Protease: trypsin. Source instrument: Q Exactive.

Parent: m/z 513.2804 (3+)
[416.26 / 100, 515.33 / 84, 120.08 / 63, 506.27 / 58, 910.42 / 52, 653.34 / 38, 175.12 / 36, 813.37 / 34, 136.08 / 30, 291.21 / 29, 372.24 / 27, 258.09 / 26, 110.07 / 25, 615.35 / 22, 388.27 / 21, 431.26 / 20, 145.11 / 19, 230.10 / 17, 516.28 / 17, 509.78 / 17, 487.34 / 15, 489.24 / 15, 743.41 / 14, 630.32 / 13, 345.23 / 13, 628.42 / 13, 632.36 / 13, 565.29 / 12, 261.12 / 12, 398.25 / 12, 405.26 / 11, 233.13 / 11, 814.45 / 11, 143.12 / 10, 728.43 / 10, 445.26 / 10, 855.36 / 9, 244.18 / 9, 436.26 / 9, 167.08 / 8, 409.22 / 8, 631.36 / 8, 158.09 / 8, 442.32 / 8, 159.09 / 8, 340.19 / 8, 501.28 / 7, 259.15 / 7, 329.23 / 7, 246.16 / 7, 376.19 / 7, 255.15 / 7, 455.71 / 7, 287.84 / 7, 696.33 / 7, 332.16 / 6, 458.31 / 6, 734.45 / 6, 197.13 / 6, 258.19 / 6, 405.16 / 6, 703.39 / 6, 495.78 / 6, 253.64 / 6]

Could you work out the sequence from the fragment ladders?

The 3+ precursor at m/z 513.2804 corresponds to a neutral mass of 1536.819 Da.

y ladder as read from the C-terminus, with water plus a proton (19.018) as the base:
y1 175.12: +156.10 = R
y2 246.16: +71.04 = A
y3 409.22: +163.06 = Y
y4 506.27: +97.05 = P
y5 653.34: +147.07 = F
y6 813.37: +160.03 = C(+57.02)
y7 910.42: +97.05 = P
Last y ion to MH+: 627.41 = an unresolved gap

Take a proton (1.007) as the start and read the b series from the N-terminus:
b1 244.18: +243.17 = V with the terminal +144.10
b2 345.23: +101.05 = T
b3 416.26: +71.03 = A
b4 515.33: +99.07 = V
b5 628.42: +113.09 = L/I

The match is the peptide [iTRAQ4plex]-VTAVIPC[Carbamidomethyl]FPYAR. Its calculated mass is 1536.824 Da. Caveat: nothing in these steps tells L from I.

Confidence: 0.99
Fragment annotation:
y1	175.12
y2	246.16
y3	409.22
y4	506.27
y4 2+	253.64
y5	653.34
y6	813.37
y7	910.42
y7 2+	455.71
b1	244.18
b2	345.23
b3	416.26
b4	515.33
b5	628.42
y1-NH3	158.09
y4-NH3	489.24
b3-H2O	398.25
a3	388.27
a4	487.34
int PC[Carbamidomethyl]-CO	230.10
int PY-CO	233.13
int PC[Carbamidomethyl]	258.09
int PY	261.12
int PYA	332.16
int PC[Carbamidomethyl]F	405.16
imm. F	120.08
imm. Y	136.08
tag ion	145.11